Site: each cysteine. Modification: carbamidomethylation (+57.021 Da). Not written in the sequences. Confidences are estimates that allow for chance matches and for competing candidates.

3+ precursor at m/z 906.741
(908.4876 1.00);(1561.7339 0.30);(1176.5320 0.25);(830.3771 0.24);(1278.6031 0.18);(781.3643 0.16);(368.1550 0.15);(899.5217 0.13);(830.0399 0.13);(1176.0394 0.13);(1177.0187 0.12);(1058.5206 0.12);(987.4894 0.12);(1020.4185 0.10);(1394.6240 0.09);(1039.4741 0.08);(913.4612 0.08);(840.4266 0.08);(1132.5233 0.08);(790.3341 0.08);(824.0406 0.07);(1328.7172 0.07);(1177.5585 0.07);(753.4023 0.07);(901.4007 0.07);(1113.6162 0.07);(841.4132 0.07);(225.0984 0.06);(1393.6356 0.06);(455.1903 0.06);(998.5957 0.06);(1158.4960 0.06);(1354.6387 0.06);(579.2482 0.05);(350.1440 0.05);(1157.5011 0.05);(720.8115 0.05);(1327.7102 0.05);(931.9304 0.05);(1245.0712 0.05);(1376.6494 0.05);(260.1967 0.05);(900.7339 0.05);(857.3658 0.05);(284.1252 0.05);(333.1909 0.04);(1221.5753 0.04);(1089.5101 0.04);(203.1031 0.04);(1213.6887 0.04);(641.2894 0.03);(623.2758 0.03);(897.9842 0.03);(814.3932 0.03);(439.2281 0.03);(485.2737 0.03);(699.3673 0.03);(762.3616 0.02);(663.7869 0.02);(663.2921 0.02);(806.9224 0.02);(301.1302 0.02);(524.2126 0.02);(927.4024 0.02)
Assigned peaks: y14+ 1561.7339; y21++ isotope 1176.5320; y22+++ isotope 830.3771; y11+ 1278.6031; y14++ 781.3643; b3+ 368.1550; y22+++ 830.0399; y21++ 1176.0394; y9+ 1058.5206; y8+ 987.4894; b9+ 1020.4185; y18++ 1039.4741; y7+ 840.4266; y20++ 1132.5233; y6+ 753.4023; y12+ 1393.6356; b4+ 455.1903; b10+ isotope 1158.4960; b10++ 579.2482; b3-H2O+ 350.1440; b10+ 1157.5011; b13++ 720.8115; parent-H2O+++ 900.7339; b8+ 857.3658; PAD internal 284.1252; y10+ 1221.5753; a2+ 203.1031; b6+ 641.2894; b6-H2O+ 623.2758; y3+ 439.2281; b12++ 663.2921; b5-H2O+ 524.2126
Peptide call: TEHSSVSEYHPADGYAFSSNIYTR (99%)
Modifications: none | Calculated monoisotopic mass: 2717.1994 Da | Backbone bonds with an ion: 15 of 23 | Protein match: Epidermal growth factor receptor kinase substrate 8 (EPS8, Q12929) | Species: Homo sapiens | Measured neutral mass: 2717.201 Da

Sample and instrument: The sample was sourced from Homo sapiens. The sample: strain: LoVo. Peptide fragmentation: HCD.